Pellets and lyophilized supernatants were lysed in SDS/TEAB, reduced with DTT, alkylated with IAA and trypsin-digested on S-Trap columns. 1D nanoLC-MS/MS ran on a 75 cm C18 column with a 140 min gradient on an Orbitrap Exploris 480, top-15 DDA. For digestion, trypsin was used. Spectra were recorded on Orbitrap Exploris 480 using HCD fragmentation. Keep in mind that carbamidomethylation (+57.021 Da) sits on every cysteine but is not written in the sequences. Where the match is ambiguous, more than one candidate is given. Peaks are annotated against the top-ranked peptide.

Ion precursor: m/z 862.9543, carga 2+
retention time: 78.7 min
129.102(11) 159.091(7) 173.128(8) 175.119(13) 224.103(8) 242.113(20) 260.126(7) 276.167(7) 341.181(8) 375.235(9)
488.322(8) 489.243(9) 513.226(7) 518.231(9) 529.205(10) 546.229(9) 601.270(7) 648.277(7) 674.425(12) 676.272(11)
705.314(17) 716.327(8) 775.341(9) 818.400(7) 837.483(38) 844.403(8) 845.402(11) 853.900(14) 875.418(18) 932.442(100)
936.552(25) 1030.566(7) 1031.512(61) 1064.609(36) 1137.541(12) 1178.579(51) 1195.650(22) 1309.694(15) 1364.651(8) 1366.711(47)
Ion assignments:
  175.119 y1
  276.167 y2
  375.235 y3
  488.322 y4
  674.425 y6
  837.483 y7
  936.552 y8
  1064.609 y9
  1195.650 y10
  1309.694 y11
  1366.711 y12
  260.126 b3
  242.113 b3-H2O
  341.181 b4-H2O
  513.226 b6-NH3
Ranking: {"ASTVGNMQVYSVIVTR": "99%"}
Modified residues: none; Formula: C74H125N21O24S; Monoisotopic mass: 1723.8927 Da; Error: +0.8 ppm; Explained intensity: 39%; Cleavages seen: 12 of 15; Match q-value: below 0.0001; Observed mass: 1723.894 Da
Probable co-eluting peptide: GTSNWFVGGITDENAR, 2+, precursor 862.40. Ions: y4 489.243, b5 546.229, y6 705.314, y7 818.400, y8 875.418, y9 932.442, y10 1031.512, y11 1178.579, y12 1364.651